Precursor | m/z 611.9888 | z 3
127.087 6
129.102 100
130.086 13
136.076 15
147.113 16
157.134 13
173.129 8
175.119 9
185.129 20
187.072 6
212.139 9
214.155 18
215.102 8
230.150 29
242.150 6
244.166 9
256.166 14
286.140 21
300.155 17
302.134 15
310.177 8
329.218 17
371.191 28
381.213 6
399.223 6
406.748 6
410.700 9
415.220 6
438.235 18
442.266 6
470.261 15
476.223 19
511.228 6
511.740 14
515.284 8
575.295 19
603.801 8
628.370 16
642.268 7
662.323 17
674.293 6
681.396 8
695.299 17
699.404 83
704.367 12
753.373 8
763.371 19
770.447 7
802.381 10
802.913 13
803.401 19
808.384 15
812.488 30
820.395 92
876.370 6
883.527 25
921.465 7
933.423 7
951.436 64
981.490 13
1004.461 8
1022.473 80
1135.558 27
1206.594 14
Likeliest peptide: TKVDALAIAMGTSHGAYK
Reliability: 99%
Molecular formula: C80H132N22O25S; Bonds covered: 15 of 17; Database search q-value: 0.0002; Order not shown by the fragments: T1-K2, D4-A5
Fragment matches: 129.102 -> y1-H2O, 130.086 -> y1-NH3, 136.076 -> immonium Y, 147.113 -> y1, 157.134 -> internal AL-CO, 185.129 -> internal AL, 187.072 -> internal DA, 212.139 -> b2-H2O, 215.102 -> internal VD, 230.150 -> b2, 256.166 -> internal ALA, 286.140 -> internal VDA, 300.155 -> internal DAL, 310.177 -> y2, 329.218 -> b3, 371.191 -> internal DALA, 381.213 -> y3, 399.223 -> internal VDAL, 406.748 -> b8^2+, 410.700 -> y8^2+, 438.235 -> y4, 442.266 -> b9^2+, 476.223 -> y9^2+, 511.740 -> y10^2+, 515.284 -> b5, 575.295 -> y5, 603.801 -> y12^2+, 628.370 -> b6, 662.323 -> y6, 681.396 -> b7-H2O, 699.404 -> b7, 753.373 -> y15^2+, 763.371 -> y7, 802.381 -> y8-H2O, 802.913 -> y16^2+, 812.488 -> b8, 820.395 -> y8, 883.527 -> b9, 933.423 -> y9-H2O, 951.436 -> y9, 1004.461 -> y10-H2O, 1022.473 -> y10, 1135.558 -> y11, 1206.594 -> y12

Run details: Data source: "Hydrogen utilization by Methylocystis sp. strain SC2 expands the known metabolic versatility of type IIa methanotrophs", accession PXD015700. Species of origin: Methylocystis hydrogenophila. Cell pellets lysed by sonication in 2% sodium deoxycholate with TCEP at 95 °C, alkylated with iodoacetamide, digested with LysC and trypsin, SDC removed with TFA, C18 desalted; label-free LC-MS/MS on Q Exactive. Proteins were subjected to digestion with trypsin. The instrument used was Q Exactive.